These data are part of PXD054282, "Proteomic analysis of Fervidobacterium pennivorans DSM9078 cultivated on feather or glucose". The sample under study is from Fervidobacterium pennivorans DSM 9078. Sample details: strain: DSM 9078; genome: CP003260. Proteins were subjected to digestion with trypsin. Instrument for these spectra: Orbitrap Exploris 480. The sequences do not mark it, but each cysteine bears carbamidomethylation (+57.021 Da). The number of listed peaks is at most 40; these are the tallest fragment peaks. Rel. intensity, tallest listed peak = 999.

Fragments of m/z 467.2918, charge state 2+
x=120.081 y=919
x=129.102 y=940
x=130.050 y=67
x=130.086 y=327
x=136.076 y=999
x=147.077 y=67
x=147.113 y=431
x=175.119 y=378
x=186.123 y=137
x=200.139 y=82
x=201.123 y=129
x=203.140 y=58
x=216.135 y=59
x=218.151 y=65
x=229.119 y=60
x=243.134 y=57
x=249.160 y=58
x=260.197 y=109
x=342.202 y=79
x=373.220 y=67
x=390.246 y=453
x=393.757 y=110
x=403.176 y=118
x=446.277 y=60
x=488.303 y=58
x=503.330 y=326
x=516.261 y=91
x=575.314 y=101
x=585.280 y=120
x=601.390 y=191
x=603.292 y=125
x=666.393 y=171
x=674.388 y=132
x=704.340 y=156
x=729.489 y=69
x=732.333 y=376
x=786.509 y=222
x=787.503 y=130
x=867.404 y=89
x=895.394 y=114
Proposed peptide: FGKLEVLK
Estimated confidence: high
Close rivals: none in contention
Modifications: none
Theoretical neutral mass: 932.5695 Da
Error: -0.5 ppm
Intensity explained: 45%
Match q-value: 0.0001
Protein: Amino acid ABC transporter ATP-binding protein, PAAT family (Ferpe_1206, H9UCQ1)
Taxon: Fervidobacterium pennivorans
Observed mass: 932.569 Da
Ion assignments: 120.081 immonium F, 129.102 y1-H2O, 130.086 y1-NH3, 147.113 y1, 260.197 y2, 342.202 internal LEV, 393.757 y7++, 446.277 b4, 488.303 y4, 575.314 b5, 601.390 y5, 674.388 b6, 729.489 y6, 786.509 y7
Probable second peptide in the scan: MRDISEYLSKR (3+), giving 175.119 y1, 390.246 y3, 403.176 b3, 503.330 y4, 516.261 b4, 603.292 b5, 666.393 y5, 732.333 b6, 895.394 b7